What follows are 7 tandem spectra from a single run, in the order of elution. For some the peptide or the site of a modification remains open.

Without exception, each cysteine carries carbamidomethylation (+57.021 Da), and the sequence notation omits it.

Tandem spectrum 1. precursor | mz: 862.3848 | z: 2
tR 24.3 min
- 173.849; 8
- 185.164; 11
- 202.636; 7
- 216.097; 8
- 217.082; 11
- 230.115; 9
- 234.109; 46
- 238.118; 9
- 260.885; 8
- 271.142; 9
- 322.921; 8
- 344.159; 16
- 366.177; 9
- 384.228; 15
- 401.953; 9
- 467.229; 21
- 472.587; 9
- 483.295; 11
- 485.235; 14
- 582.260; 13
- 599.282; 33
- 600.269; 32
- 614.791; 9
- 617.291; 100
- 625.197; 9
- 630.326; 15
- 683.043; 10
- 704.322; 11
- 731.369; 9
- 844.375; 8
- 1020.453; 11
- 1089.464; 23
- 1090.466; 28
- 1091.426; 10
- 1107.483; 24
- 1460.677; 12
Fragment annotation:
m/z 234.11: y2 +TN
m/z 617.29: y7
m/z 704.32: y8 +S
m/z 384.23: b4
m/z 483.30: b5 +V
m/z 630.33: b6 +M(ox)
m/z 731.37: b7 +T
m/z 1020.45: b9 +CE
m/z 1107.48: b10 +S
m/z 216.10: y2-H2O
m/z 217.08: y2-NH3
m/z 344.16: y4-H2O
m/z 599.28: y7-H2O
m/z 600.27: y7-NH3
m/z 1089.46: b10-H2O
m/z 1090.47: b10-NH3
m/z 185.16: a2
m/z 230.12: internal TGA
m/z 271.14: internal VNG
m/z 485.24: internal PGTGAT
Top candidate: LVNGVM(ox)TCESPGTGATN
Estimated probability: 90%
Residues the ladder does not order: L1-G4, C8-E9, P11-A15, T16-N17

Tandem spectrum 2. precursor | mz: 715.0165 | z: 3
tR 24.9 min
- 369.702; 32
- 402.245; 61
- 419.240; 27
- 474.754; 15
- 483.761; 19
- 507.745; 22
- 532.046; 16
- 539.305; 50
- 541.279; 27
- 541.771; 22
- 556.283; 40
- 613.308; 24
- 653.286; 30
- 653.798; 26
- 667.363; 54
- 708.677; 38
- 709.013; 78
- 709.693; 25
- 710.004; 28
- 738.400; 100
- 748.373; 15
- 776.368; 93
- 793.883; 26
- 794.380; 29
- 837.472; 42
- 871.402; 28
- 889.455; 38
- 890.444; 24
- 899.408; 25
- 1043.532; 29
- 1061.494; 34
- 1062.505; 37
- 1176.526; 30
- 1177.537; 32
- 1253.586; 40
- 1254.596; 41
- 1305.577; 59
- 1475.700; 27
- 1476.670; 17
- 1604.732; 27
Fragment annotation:
m/z 402.25: y4
m/z 539.31: y5 +H
m/z 667.36: y6 +Q
m/z 738.40: y7 +A
m/z 369.70: y7++
m/z 837.47: y8 +V
m/z 419.24: y8++
m/z 483.76: y9++ +E
m/z 541.28: y10++ +D
m/z 1253.59: y12 +GD
m/z 793.88: y15++ +GYI
m/z 556.28: b5
m/z 613.31: b6 +G
m/z 776.37: b7 +Y
m/z 889.46: b8 +I
m/z 1061.49: b10 +GD
m/z 1176.53: b11 +D
m/z 1305.58: b12 +E
m/z 653.29: b12++
m/z 1475.70: b14 +VA
m/z 899.41: b17++ +QHG
m/z 474.75: y9-H2O++
m/z 748.37: a7
m/z 708.68: parent-H2O+++
m/z 709.01: parent-NH3+++
m/z 794.38: y15++ M+1
m/z 1062.51: b10 M+1
m/z 1177.54: b11 M+1
m/z 1254.60: y12 M+1
Top candidate: IRGNDGYIGDDEVAQHGIGR picked at isotope +1
Estimated probability: 99%
Residues the ladder does not order: I1-D5, G9-D10, I18-R20

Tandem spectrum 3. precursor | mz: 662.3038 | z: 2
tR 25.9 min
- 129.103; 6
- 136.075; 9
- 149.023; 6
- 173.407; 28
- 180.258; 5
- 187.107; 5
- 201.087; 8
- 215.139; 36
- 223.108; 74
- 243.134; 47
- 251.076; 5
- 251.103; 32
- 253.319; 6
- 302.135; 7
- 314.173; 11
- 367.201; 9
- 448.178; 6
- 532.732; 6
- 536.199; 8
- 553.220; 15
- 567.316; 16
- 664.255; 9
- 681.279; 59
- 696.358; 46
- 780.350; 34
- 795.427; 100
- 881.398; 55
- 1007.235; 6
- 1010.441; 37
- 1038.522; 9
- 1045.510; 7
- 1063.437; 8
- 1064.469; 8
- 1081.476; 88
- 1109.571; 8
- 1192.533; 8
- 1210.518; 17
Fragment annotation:
m/z 553.22: y3 +W(diox)CR
m/z 681.28: y4 +Q
m/z 780.35: y5 +V
m/z 881.40: y6 +T
m/z 1010.44: y7 +E
m/z 1081.48: y8 +A
m/z 1210.52: y9 +E
m/z 243.13: b2 +LE
m/z 314.17: b3 +A
m/z 536.20: y3-NH3
m/z 664.26: y4-NH3
m/z 532.73: y8-NH3++
m/z 215.14: a2
m/z 201.09: internal EA
m/z 302.14: internal AET
Top candidate: LEAETVQW(diox)CR
Estimated probability: 90%
Residues the ladder does not order: W8-R10

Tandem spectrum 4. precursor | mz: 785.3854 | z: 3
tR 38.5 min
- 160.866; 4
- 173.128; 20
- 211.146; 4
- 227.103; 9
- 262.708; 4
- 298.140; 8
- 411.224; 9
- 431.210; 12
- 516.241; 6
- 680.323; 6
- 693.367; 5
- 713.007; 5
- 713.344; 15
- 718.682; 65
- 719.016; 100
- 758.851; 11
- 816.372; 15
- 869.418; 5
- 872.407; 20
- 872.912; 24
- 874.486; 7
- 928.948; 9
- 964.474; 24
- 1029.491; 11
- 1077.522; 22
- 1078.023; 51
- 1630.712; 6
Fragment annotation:
m/z 431.21: y4
m/z 758.85: y13++
m/z 1630.71: y14 +N
m/z 872.41: y15++ +L
m/z 928.95: y16++ +L
m/z 964.47: y17++ +A
m/z 1077.52: y19++ +PE
m/z 718.68: y19+++
m/z 173.13: a2
m/z 298.14: internal PEA
m/z 411.22: internal PEAL
m/z 719.02: y19+++ M+1
m/z 872.91: y15++ M+1
m/z 1078.02: y19++ M+1
Top candidate: TVPEALLNSAYQQELHEFGHA
Estimated probability: 90%
Residues the ladder does not order: T1-V2, P3-E4, S9-E17, F18-A21

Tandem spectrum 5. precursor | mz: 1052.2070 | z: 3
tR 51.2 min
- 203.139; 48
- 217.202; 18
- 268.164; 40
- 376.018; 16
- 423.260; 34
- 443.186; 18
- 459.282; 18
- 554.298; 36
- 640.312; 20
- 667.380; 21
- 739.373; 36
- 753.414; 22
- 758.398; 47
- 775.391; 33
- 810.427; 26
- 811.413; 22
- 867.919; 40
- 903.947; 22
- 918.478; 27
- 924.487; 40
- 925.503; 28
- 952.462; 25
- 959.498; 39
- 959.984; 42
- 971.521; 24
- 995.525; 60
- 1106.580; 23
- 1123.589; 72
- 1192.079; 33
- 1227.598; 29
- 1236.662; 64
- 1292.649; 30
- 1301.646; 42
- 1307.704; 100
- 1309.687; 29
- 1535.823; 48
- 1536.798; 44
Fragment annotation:
m/z 423.26: y3 +YLK
m/z 554.30: y4 +M
m/z 667.38: y5 +I
m/z 924.49: y7 +EQ
m/z 995.53: y8 +A
m/z 1123.59: y9 +Q
m/z 1236.66: y10 +I
m/z 1307.70: y11 +A
m/z 1535.82: y13 +DI
m/z 1292.65: b11
m/z 739.37: b13++ +GQ
m/z 867.92: b16++ +AAD
m/z 959.98: b18++ +IA
Top candidate: ILMHQPLAQMQ(deam)GQAADIAIQAEQIMYLK
Estimated probability: 30%
Other contenders: ILMHQPLAQ(deam)MQGQAADIAIQAEQIMYLK (30%); ILMHQ(deam)PLAQMQGQAADIAIQAEQIMYLK (20%)

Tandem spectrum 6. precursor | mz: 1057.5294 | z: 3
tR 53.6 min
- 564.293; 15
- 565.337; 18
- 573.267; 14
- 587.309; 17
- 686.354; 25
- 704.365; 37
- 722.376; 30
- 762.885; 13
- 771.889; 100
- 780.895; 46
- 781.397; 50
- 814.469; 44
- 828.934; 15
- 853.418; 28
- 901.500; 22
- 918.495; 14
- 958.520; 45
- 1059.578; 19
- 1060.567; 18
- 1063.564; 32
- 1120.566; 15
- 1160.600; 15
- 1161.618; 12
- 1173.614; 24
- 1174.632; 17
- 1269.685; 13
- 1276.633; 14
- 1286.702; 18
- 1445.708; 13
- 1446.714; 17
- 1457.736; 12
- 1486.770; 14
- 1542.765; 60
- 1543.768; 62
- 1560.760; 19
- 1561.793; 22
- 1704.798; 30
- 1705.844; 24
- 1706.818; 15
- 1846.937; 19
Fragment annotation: no assignments
Top candidate: no peptide assigned

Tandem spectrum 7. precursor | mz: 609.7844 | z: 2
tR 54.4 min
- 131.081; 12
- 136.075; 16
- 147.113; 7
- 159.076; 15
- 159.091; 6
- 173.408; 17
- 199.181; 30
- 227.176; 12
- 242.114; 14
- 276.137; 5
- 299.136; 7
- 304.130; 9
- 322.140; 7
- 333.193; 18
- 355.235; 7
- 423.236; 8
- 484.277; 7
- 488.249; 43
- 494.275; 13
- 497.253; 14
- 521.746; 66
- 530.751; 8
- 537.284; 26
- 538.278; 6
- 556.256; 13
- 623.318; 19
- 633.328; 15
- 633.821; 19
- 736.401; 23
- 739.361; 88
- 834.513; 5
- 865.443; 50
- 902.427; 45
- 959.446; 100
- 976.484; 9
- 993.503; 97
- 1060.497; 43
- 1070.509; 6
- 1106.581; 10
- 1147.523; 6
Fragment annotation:
m/z 147.11: y1 +K
m/z 333.19: y2 +W
m/z 537.28: y4 +GF
m/z 739.36: y6 +MA
m/z 902.43: y7 +Y
m/z 959.45: y8 +G
m/z 1060.50: y9 +T
m/z 530.75: y9++
m/z 1147.52: y10 +S
m/z 159.08: b2 +AS
m/z 521.75: y9-H2O++
m/z 242.11: b3-H2O
m/z 299.14: b4-H2O
m/z 131.08: a2
m/z 276.14: internal AGF
m/z 304.13: internal TGY-H2O
m/z 322.14: internal TGY
m/z 136.08: immonium Y
m/z 159.09: immonium W
Top candidate: ASTGYMAGFWK
Estimated probability: 99%
Residues the ladder does not order: M6-A7, G8-F9

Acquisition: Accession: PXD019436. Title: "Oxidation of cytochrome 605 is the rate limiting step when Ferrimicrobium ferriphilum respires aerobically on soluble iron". Derived from Ferrimicrobium acidiphilum DSM 19497. The study asks which respiratory proteins let the acidophilic actinobacterium Ferrimicrobium acidiphilum oxidise extracellular ferrous iron, combining in situ absorbance kinetics on intact cells with genomic and proteomic analysis. For the proteome, a single cell pellet was digested and fractionated offline into 12 fractions, each analysed by LC-MS/MS. Recorded for this sample: strain: DSM 19497; material: cells. Peptides were produced with trypsin as the protease. Run on Orbitrap Fusion, fragmented with HCD.